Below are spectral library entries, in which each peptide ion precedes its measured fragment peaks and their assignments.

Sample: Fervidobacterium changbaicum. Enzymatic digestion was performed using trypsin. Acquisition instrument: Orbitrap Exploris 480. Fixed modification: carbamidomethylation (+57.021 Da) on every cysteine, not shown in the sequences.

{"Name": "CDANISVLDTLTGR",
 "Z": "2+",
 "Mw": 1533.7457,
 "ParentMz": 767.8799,
 "mass_to_charge": [961.530, 226.559, 276.064, 347.101, 775.434, 461.142, 1074.611, 874.501, 547.319, 133.043, 662.346, 1188.652, 1164.586, 574.229, 120.081, 129.102, 183.150, 147.113, 258.090, 185.055, 875.492, 416.125, 215.138, 175.119, 357.159, 230.059, 136.076, 229.154, 1260.686, 197.128, 557.201, 1259.697, 199.181, 582.789, 444.120, 169.133, 529.206, 913.501, 333.187, 907.486, 186.087, 462.138, 546.234, 1171.642, 232.139, 978.460, 548.332, 415.182, 808.422, 750.338, 248.069, 340.151, 977.512, 159.092, 229.092, 230.121, 784.352, 129.066, 510.260, 260.195, 211.144, 995.495, 272.066, 971.503, 286.141, 914.490, 960.490, 531.265, 1002.487, 301.113, 979.495, 157.061, 414.198, 1210.566, 695.330, 200.139, 413.173, 854.507, 243.133, 299.174, 273.121, 596.792, 458.185, 235.115, 187.070, 286.564, 143.608],
 "ab": [1000, 488, 382, 317, 307, 287, 263, 230, 228, 160, 152, 142, 120, 118, 111, 105, 105, 96, 88, 86, 84, 83, 82, 72, 71, 71, 69, 68, 67, 67, 67, 67, 66, 66, 58, 56, 54, 54, 53, 53, 51, 51, 48, 47, 46, 45, 44, 42, 41, 39, 39, 38, 38, 37, 37, 36, 36, 36, 36, 35, 35, 35, 35, 35, 34, 34, 34, 33, 33, 33, 33, 31, 31, 31, 30, 29, 29, 29, 28, 28, 27, 27, 27, 27, 27, 24, 23],
 "ann": ["y9+", "", "b2+", "b3+", "y7+", "b4+", "y10+", "y8+", "y5+", "a1+", "y6+", "y11+", "", "b5+", "", "", "", "", "", "", "", "", "internal TL", "y1+", "", "", "", "", "", "internal TL-H2O", "b5-NH3+", "y12+", "", "", "b4-NH3+", "", "", "", "y3+", "", "internal AN", "", "a5+", "y11-NH3+", "y2+", "", "", "", "", "", "a2+", "", "", "", "", "", "", "", "", "", "", "", "", "", "", "", "", "", "", "internal DAN", "", "", "internal DANI", "", "", "", "", "", "", "", "", "", "", "", "internal DA", "", ""]}
Reliability: 0.99

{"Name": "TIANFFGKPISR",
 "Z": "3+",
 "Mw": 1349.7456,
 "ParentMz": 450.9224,
 "mass_to_charge": [187.144, 120.081, 657.402, 472.287, 186.087, 804.471, 226.566, 143.118, 226.534, 568.817, 551.794, 129.102, 951.542, 175.119, 219.149, 215.138, 333.153, 494.283, 476.272, 402.739, 533.289, 169.060, 186.123, 159.092, 142.123, 136.076, 267.149, 234.123, 158.093, 601.830, 262.117, 156.077, 288.134, 260.196, 169.133, 141.066, 386.245, 730.438, 170.060, 171.113, 600.378, 130.064, 488.307, 435.199, 207.113, 713.354, 538.771, 236.647, 262.150, 543.280, 147.113, 543.790, 185.128, 389.239, 455.266, 197.129, 183.149, 299.168, 481.264, 524.784, 601.309, 185.164, 601.404, 602.320, 213.157, 129.539, 157.134, 599.693, 173.129, 315.094, 211.145, 375.230, 139.746],
 "ab": [1000, 539, 343, 321, 293, 285, 238, 227, 181, 166, 161, 123, 120, 113, 110, 107, 103, 101, 98, 68, 62, 61, 58, 56, 55, 52, 49, 49, 44, 41, 39, 39, 38, 37, 35, 34, 34, 33, 33, 33, 32, 28, 28, 28, 28, 27, 26, 26, 25, 23, 22, 22, 22, 21, 21, 20, 20, 19, 18, 18, 18, 17, 16, 16, 15, 15, 15, 15, 15, 14, 14, 13, 13],
 "ann": ["a2+", "immonium F", "y6+", "y4+", "internal AN", "y7+", "", "", "", "y10++", "", "", "y8+", "y1+", "", "b2+", "internal ANF", "", "y8++", "y7++", "y9++", "", "internal GK", "", "", "", "", "internal NF-CO", "y1-NH3+", "", "internal NF", "", "", "", "", "", "", "", "", "", "y5+", "", "", "", "", "", "", "y4++", "y2+", "", "", "", "internal IA", "", "", "b2-H2O+", "internal PI-CO", "internal IAN", "", "y9-NH3++", "", "", "", "", "", "", "internal IA-CO", "", "", "", "internal PI", "y3+", ""]}
Reliability: 0.99

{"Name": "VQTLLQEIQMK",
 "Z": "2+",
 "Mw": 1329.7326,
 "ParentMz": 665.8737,
 "mass_to_charge": [226.541, 228.133, 120.080, 1103.608, 889.481, 136.076, 921.469, 1084.535, 211.108, 776.397, 170.092, 546.302, 199.179, 920.465, 215.139, 329.181, 218.095, 226.573, 788.336, 1048.573, 464.191, 129.102, 645.370, 406.210, 159.091, 1002.565, 648.341, 147.113, 519.298, 175.118, 759.369, 371.193, 311.171, 774.408, 278.154, 209.103, 389.188, 689.269, 1083.537, 617.313, 213.087, 187.144, 716.386, 130.086, 891.460, 227.175, 242.150, 278.115, 978.495, 607.335, 388.200, 194.080, 246.090, 133.043, 864.447, 456.282, 250.120, 758.384, 484.279, 424.254, 585.323, 200.139, 558.228, 524.795, 183.150, 499.254, 613.280, 201.123, 353.181, 328.224, 1092.537, 185.092, 130.065, 280.139, 1086.566, 197.127, 173.130, 326.170, 863.454, 1050.563, 771.344, 1215.644, 157.135, 445.738, 598.323, 1214.638, 294.145, 489.272, 409.155, 229.133, 354.168, 308.161, 1093.556, 229.158, 793.400, 423.134, 951.478, 199.109, 790.363, 153.066],
 "ab": [1000, 799, 776, 692, 603, 548, 469, 461, 414, 407, 406, 371, 348, 340, 337, 318, 308, 306, 271, 271, 259, 257, 249, 246, 246, 239, 237, 223, 220, 219, 206, 202, 197, 192, 185, 170, 167, 164, 163, 161, 154, 143, 142, 141, 133, 130, 125, 124, 120, 110, 108, 107, 106, 101, 100, 92, 91, 89, 87, 87, 82, 82, 81, 79, 77, 77, 75, 74, 72, 72, 72, 70, 69, 69, 67, 67, 67, 66, 66, 66, 65, 64, 64, 63, 63, 61, 61, 60, 59, 59, 58, 58, 58, 58, 58, 57, 56, 56, 55, 54],
 "ann": ["", "b2+", "", "y9+", "y7+", "", "", "", "b2-NH3+", "y6+", "", "", "", "", "", "b3+", "", "", "", "", "", "y1-H2O+", "", "y3+", "", "y8+", "y5+", "y1+", "y4+", "", "y6-NH3+", "internal LQE", "b3-H2O+", "", "y2+", "", "y3-NH3+", "", "", "", "", "", "", "y1-NH3+", "", "", "", "", "", "y10-H2O++", "y3-H2O+", "", "", "", "", "internal QTLL", "", "y6-H2O+", "internal LLQE", "b4-H2O+", "", "a2+", "", "", "", "internal QEIQ", "", "", "internal LQE-H2O", "internal TLL", "", "", "", "", "y9-NH3+", "", "", "", "", "", "", "y10-NH3+ 13C", "", "", "", "y10-NH3+", "", "", "", "", "", "", "", "", "", "", "", "", "", ""]}
Reliability: 0.99